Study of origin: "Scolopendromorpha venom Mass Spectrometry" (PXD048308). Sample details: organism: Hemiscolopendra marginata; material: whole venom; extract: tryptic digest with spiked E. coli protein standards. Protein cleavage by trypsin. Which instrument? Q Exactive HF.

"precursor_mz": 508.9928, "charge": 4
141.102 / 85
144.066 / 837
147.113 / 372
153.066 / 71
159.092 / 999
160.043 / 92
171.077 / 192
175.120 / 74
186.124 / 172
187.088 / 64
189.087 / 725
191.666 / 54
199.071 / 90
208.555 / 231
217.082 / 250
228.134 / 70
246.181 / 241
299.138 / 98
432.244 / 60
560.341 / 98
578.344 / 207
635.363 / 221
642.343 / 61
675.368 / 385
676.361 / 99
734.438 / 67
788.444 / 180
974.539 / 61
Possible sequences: {"DTDGKYYDTWIDKGEVK": "99%"}
PTMs: none | Formula: C91H133N21O32 | Calculated monoisotopic mass: 2031.9426 Da | Error: -0.2 ppm | Intensity explained: 59% | Backbone bonds with an ion: 8 of 16 | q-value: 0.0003 | Source protein: Venom protein (A0A646QDF2) | Location: 91-107 | Precursor neutral mass: 2031.942 Da | Order not fixed by the main ion series: D1-T2, D3-T9, G14-E15
Matched peaks:
y1 147.113
imm W 159.092
internal GK 186.124
a2 189.087
b2-H2O 199.071
b2 217.082
y2 246.181
y4 432.244
y5 560.341
y6 675.368
y7 788.444
y8 974.539